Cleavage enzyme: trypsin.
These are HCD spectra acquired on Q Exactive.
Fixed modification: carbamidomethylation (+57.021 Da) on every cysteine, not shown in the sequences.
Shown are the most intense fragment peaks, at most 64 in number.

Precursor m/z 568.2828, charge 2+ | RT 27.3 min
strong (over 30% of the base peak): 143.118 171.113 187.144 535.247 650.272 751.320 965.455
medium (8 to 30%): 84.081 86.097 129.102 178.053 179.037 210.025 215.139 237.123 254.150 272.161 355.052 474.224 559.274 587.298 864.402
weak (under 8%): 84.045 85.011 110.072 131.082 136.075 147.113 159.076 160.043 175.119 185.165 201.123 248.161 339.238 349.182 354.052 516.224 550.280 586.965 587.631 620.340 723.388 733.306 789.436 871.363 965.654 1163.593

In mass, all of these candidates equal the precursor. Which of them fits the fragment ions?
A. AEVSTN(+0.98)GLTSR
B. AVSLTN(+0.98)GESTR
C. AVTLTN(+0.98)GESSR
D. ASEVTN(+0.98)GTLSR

AVTLTN(+0.98)GESSR, option C. Tally of matched b and y ions: 1 for A, 4 for B, 9 for C and 2 for D.

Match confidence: 99%
Peaks accounted for:
y1 175.119
y3 349.182
y5 535.247
y6 650.272
y7 751.320
y8 864.402
y9 965.455
b2 171.113
b3 272.161
y7-18 733.306
y9-18^2 474.224
b3-18 254.150
a2 143.118
p-18^2 559.274
internal-TL-28 187.144
internal-VT 201.123
internal-TL 215.139
imm E-18 84.045
imm L/I 86.097